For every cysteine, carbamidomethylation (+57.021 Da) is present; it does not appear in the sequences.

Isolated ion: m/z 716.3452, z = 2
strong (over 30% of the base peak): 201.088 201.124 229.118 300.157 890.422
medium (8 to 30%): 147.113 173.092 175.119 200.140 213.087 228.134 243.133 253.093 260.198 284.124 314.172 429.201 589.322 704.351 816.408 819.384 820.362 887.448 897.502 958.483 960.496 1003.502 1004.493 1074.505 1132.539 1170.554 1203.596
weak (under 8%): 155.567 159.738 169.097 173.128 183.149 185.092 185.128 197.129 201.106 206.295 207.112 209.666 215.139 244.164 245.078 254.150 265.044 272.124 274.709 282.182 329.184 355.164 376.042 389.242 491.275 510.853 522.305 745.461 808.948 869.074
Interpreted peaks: 147.113 -> y1 | 260.198 -> y2 | 389.242 -> y3 | 589.322 -> y5 | 704.351 -> y6 | 819.384 -> y7 | 890.422 -> y8 | 1003.502 -> y9 | 1132.539 -> y10 | 1203.596 -> y11 | 229.118 -> b2 | 300.157 -> b3 | 429.201 -> b4 | 201.124 -> a2 | 173.092 -> AE-CO internal | 185.128 -> IA internal | 201.088 -> AE internal | 245.078 -> DE internal | 314.172 -> IAE internal
Plausible peptides:
  DIAELADDEAEIK (confident)
Modifications: none; Molecular formula: C60H98N14O26; Calculated monoisotopic mass: 1430.6777 Da; Intensity explained: 58%; Protein: Chromosome partition protein Smc (B9G79_17490, A0A1Z3NCN8); Protein positions: 147-159; Neutral mass: 1430.676 Da

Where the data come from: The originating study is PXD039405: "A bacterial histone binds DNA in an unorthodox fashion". The sample: organism: Bdellovibrio bacteriovorus; material: cells; extract: whole cell extract; method: Q Exactive, HCD, 120 min gradient. Proteins were subjected to digestion with trypsin. Dissociation method: HCD.